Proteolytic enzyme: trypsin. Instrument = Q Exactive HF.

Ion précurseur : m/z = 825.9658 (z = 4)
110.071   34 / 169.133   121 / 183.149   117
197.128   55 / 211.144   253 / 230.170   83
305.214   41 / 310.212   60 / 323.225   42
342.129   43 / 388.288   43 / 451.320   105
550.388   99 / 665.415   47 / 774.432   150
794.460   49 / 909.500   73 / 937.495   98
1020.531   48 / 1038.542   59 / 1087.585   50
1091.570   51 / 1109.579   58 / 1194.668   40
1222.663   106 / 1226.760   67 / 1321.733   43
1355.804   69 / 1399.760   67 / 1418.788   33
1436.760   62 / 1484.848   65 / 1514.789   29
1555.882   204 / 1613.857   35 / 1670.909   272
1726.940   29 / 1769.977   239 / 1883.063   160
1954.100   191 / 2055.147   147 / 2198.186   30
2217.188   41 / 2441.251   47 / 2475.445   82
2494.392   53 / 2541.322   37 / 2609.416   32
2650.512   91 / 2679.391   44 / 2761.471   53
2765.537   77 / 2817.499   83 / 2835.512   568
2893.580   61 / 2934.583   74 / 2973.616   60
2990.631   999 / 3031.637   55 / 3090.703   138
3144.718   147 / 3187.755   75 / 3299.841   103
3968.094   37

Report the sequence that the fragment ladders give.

A neutral mass of 3299.834 Da follows from the precursor at m/z 825.9658 with charge 4+.

y ions in order from the C-terminus, measured from water plus a proton (19.018):
y1 451.320: +432.302 = K(+304.21)
y2 550.388: +99.068 = V
y3 665.415: +115.027 = D
y4 794.460: +129.045 = E
y5 1226.760: +432.300 = K(+304.21)
y6 1355.804: +129.044 = E
y7 1484.848: +129.044 = E
y8 1555.882: +71.034 = A
y9 1670.909: +115.027 = D
y10 1769.977: +99.068 = V
y11 1883.063: +113.086 = L/I
y12 1954.100: +71.037 = A
y13 2055.147: +101.047 = T
y15 2650.512: +595.365 = tentatively K(+304.21) + Y, order unknown
y16 2765.537: +115.025 = D
y(n) 3090.703: +325.166 = a stretch that the mass alone does not identify
y(n) 3187.755: +97.052 = P
Whole peptide (MH+) minus the last y ion: 113.09 = L/I

b series, reading in from the N-terminus, initial value a proton (1.007):
b2 211.144: +210.137 = tentatively L/I + P, order unknown
b3 310.212: +99.068 = V
b(n) 1418.788: +1108.576 = a stretch that the mass alone does not identify

Given the precursor mass, the b ion at 310.212 and the y ion at 2765.537 break bonds that are 226.10 apart: tentatively E + P, order unknown

From these steps alone: LPV[226.10]D[595.365]TALVDAEEK[+304.2071]EDVK[+304.2071]. L is written for L/I.

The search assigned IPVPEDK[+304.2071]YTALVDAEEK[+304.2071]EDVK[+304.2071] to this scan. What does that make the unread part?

PE accounts for the 226.10 gap (calc. 226.095).
K[+304.2071]Y accounts for the 595.365 gap (calc. 595.365).
Calculated mass 3299.832 Da; observed 3299.834 Da.

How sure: confident
Matched peaks: 183.15 a2 | 211.14 b2 | 305.21 intact tag | 310.21 b3 | 342.13 int. PED | 451.32 y1 | 550.39 y2 | 665.42 y3 | 774.43 int. PEDK[+304.2071] | 794.46 y4 | 937.50 int. PEDK[+304.2071]Y | 1038.54 int. PEDK[+304.2071]YT | 1226.76 y5 | 1355.80 y6 | 1418.79 b10 | 1484.85 y7 | 1555.88 y8 | 1670.91 y9 | 1769.98 y10 | 1883.06 y11 | 1954.10 y12 | 2055.15 y13 | 2650.51 y15 | 2765.54 y16 | 2973.62 y18-H2O | 3090.70 y19 | 3187.76 y20